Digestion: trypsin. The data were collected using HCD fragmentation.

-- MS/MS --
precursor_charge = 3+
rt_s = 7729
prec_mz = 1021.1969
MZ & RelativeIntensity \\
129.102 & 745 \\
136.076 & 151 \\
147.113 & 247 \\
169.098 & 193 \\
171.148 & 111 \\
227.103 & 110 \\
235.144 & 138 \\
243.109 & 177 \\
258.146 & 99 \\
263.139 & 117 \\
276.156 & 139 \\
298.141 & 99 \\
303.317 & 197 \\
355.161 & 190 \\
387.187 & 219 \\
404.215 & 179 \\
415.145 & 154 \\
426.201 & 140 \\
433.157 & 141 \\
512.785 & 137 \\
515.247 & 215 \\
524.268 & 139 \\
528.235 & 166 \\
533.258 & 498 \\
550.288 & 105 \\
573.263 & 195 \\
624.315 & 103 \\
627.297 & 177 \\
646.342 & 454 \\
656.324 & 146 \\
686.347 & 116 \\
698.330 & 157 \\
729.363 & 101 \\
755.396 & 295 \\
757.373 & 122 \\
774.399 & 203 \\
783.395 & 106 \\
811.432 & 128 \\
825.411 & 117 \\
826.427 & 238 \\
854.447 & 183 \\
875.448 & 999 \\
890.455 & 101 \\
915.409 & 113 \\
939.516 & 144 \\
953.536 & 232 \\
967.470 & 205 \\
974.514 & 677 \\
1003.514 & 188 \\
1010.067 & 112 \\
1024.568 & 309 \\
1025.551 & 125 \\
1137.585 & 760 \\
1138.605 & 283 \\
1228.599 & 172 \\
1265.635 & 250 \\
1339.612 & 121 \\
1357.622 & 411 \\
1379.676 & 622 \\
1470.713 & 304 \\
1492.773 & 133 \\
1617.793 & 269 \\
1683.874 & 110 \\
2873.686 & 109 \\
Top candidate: VVKPDSDIVALSSEEINQYVTQIEQEK - 99%
Modifications: none
Calculated mass: 3060.5503 Da
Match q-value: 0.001
Neutral mass: 3060.569 Da
Peak labels: y1-H2O = 129.102, imm. Y = 136.076, y1 = 147.113, a2 = 171.148, int YV-CO = 235.144, int NQ = 243.109, y2-H2O = 258.146, int YV = 263.139, y2 = 276.156, y3-NH3 = 387.187, y3 = 404.215, int PDSD = 415.145, int SSEE = 433.157, b10++ = 512.785, y4-H2O = 515.247, y4 = 533.258, y10-H2O++ = 624.315, int PDSDIV = 627.297, y5 = 646.342, y6-NH3 = 757.373, y6 = 774.399, y7 = 875.448, b17-NH3++ = 890.455, b9 = 953.536, y8 = 974.514, b10 = 1024.568, y9 = 1137.585, y10 = 1265.635, y11 = 1379.676, y12 = 1492.773